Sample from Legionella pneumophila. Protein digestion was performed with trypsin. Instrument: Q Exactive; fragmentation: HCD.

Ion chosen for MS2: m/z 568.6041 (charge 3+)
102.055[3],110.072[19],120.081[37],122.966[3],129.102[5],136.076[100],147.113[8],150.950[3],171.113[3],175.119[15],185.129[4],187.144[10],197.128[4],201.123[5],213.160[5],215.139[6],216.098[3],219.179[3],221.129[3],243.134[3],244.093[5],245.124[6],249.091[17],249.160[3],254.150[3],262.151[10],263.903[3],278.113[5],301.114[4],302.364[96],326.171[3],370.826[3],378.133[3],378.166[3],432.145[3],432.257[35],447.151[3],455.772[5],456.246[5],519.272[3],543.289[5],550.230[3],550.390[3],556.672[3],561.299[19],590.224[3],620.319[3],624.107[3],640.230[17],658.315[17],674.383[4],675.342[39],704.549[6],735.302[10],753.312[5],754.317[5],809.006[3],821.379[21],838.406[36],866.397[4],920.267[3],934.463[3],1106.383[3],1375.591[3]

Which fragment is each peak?
136.08: immonium Y, 675.34: y6, 120.08: immonium F, 838.41: y7, 432.26: y4, 821.38: y7-NH3, 561.30: y5, 658.32: y6-NH3, 640.23: b5, 249.09: b2, 175.12: y1, 262.15: y2, 735.30: b6-H2O, 245.12: y2-NH3, 278.11: internal-YN, 543.29: y5-H2O, 753.31: b6, 201.12: internal-IS, 244.09: internal-NE, 866.40: b7, 301.11: internal-NEG, 102.06: immonium E, 216.10: internal-NE-CO, 378.13: b3, 171.11: internal-GI, 934.46: y8-NH3, 378.17: internal-TEF

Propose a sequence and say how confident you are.
M(ox)TEFDILYNEGISR
Match probability: 99%
Competing matches: none